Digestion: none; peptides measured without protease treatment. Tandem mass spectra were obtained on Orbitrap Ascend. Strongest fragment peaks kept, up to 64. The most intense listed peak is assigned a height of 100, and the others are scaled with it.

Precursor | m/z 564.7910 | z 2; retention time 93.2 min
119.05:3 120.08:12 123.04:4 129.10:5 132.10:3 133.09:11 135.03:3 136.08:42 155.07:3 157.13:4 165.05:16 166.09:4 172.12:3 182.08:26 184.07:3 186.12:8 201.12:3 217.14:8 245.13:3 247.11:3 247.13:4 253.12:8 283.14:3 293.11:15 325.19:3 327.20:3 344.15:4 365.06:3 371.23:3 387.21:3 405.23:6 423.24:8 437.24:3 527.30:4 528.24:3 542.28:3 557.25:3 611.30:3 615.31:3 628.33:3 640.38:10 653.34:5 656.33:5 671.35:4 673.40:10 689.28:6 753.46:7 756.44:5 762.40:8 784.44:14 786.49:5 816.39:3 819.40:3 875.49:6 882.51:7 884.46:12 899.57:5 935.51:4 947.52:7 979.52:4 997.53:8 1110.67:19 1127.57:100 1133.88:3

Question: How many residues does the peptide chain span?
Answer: 9 amino acid residues.

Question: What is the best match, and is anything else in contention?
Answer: MILDQAFKY - 0.95

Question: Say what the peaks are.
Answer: 182.08 = y1, 656.33 = y5, 884.46 = y7, 997.53 = y8, 245.13 = b2, 819.40 = b7, 947.52 = b8, 979.52 = y8-H2O, 217.14 = a2, 120.08 = immonium F, 136.08 = immonium Y

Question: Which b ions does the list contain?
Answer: b2, b7 and b8.

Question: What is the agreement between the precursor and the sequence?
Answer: Taking 564.7915 as the calculated m/z, the error equals -0.9 ppm.

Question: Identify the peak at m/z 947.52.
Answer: m/z 947.52 is identified as b8, representing the first 8 residues (MILDQAFK), charge 1+.